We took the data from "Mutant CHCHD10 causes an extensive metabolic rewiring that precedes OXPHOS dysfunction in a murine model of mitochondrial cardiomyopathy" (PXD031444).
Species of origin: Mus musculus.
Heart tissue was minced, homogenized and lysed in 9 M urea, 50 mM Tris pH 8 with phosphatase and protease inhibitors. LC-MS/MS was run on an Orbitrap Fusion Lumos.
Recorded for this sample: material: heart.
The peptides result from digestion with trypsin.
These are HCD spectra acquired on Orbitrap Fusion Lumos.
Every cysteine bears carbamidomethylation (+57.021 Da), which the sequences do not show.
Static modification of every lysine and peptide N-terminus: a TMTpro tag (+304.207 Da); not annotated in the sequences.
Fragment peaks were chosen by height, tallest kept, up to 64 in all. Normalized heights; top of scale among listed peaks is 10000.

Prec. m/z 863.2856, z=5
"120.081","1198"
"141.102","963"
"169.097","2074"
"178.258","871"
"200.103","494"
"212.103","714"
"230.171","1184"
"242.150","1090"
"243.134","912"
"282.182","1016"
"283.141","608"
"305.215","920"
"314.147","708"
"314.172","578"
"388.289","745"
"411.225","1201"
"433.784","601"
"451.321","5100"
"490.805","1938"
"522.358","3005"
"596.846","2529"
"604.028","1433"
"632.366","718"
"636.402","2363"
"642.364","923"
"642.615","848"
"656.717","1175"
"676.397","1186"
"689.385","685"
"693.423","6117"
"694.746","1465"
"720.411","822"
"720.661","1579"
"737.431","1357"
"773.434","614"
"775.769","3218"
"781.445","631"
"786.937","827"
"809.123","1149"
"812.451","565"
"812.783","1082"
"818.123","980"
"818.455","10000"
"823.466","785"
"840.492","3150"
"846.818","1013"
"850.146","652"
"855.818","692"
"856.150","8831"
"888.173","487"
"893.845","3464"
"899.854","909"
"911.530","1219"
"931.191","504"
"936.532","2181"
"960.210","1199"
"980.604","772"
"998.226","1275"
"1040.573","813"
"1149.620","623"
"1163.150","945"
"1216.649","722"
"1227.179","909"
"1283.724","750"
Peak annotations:
m/z 451.321: y1 +K
m/z 522.358: y2 +A
m/z 636.402: y3 +N
m/z 693.423: y4 +G
m/z 840.492: y5 +F
m/z 911.530: y6 +A
m/z 1040.573: y7 +E
m/z 1149.620: y27^3
m/z 433.784: b2^2 +KE
m/z 980.604: b3 +N
m/z 490.805: b3^2
m/z 818.123: b14^3
m/z 855.818: b15^3 +I
m/z 676.397: y4-NH3
m/z 823.466: y5-NH3
m/z 282.182: internal PAL
m/z 283.141: internal PNA
m/z 314.147: internal QAN
m/z 314.172: internal ALE
m/z 411.225: internal PALE
m/z 120.081: imm F
m/z 305.215: whole tag
Putative peptide: KENPNANKGTLEDQIIQANPALEAFGNAK (good)
Elemental formula: C165[13C]28H315N43[15N]8O58
Monoisotopic mass: 4311.3969 Da
Mass error: -1.2 ppm
Cleavages seen: 11 of 28
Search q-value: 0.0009
Protein: Myosin-6 (Myh6, Q02566)
Organism: Mus musculus
Precursor neutral mass: 4311.392 Da
Order taken from the database: K1-E2, P4-Q14, I16-L22